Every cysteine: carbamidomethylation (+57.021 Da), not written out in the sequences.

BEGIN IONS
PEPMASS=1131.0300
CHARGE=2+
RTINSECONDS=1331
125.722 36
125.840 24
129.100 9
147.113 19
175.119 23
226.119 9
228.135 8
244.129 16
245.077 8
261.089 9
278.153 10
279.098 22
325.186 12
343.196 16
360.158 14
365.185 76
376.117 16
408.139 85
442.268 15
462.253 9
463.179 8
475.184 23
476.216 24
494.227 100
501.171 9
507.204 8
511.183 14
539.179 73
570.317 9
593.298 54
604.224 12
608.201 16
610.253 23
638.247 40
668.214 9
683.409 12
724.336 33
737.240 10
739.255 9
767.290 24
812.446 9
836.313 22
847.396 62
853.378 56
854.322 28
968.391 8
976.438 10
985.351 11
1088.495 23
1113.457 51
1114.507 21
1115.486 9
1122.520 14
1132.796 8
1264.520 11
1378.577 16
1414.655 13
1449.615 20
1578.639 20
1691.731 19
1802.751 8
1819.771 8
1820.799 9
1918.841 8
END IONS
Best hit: DKVVQLEANCQEPCQDTVK
Posterior probability: 99%
Chemical formula: C92H153N27O35S2
Calculated mass: 2260.0464 Da
Mass error: -0.4 ppm
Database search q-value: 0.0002
From protein: Fibrinogen gamma-B chain (FGG, P12799)
Location: 150-168
Peaks accounted for: 129.100: y(1)-H2O, 147.113: y(1), 226.119: b(2)-H2O, 244.129: b(2), 325.186: b(3)-H2O, 343.196: b(3), 442.268: b(4), 462.253: y(4), 501.171: internal PCQD, 570.317: b(5), 683.409: b(6), 812.446: b(7), 847.396: y(7), 976.438: y(8), 1122.520: parent-NH3^2, 1264.520: y(10), 1378.577: y(11), 1414.655: b(12), 1449.615: y(12), 1578.639: y(13), 1691.731: y(14), 1802.751: y(15)-NH3, 1819.771: y(15), 1918.841: y(16)

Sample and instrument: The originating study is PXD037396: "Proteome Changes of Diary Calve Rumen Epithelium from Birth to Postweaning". organism=Bos taurus. Experimental condition: strain: Holstein; material: rumen epithelium. Proteins were proteolysed with trypsin. Precursors were fragmented using HCD; instrument: Q Exactive HF.